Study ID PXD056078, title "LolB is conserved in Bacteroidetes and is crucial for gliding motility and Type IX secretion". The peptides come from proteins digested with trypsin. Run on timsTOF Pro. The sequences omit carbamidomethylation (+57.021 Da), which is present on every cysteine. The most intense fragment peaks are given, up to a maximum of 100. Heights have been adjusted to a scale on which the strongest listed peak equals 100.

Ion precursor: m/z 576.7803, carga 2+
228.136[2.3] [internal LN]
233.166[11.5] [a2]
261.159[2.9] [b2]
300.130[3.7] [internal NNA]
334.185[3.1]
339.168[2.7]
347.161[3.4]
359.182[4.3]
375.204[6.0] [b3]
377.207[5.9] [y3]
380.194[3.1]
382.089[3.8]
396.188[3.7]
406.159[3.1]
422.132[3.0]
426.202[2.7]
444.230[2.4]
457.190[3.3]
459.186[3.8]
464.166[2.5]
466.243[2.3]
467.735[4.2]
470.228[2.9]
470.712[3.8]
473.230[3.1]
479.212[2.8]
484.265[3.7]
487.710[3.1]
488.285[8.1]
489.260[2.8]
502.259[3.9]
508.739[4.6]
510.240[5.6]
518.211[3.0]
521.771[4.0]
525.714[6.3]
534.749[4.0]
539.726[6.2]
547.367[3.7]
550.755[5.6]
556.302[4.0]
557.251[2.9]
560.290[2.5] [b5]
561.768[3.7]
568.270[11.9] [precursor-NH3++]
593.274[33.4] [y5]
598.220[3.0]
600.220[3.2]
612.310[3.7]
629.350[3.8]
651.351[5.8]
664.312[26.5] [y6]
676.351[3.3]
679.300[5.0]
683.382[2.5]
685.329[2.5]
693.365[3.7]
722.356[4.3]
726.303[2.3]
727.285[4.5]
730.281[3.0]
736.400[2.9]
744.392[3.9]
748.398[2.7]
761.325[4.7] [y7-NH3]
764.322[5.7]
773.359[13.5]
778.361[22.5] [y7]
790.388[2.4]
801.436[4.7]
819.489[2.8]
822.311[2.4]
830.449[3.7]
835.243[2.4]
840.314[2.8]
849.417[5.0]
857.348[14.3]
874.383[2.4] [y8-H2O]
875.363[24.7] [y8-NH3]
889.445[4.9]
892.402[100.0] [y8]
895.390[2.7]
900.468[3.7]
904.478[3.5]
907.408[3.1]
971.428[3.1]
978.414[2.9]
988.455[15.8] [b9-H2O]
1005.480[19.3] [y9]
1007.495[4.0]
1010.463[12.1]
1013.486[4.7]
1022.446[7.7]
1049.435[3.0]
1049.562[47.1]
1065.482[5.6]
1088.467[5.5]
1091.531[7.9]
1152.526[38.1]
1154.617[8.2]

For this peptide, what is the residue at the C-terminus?
K, lysine.

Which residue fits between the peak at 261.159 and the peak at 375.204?
A residue mass of 114.043, that of asparagine (N), matches the observed gap of 114.045.

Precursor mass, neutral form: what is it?
(m/z − 1.00728) × 2 = 1151.546 Da.

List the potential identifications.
{"FLNNASETEK": 0.99}

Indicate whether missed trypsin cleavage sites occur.
None were missed.

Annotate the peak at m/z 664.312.
Peak at m/z 664.312, assigned y6: the last 6 residues (ASETEK), charge 1+.

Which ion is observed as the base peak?
The annotation at m/z 892.402 is y8, which stands for the last 8 residues (NNASETEK), charge 1+.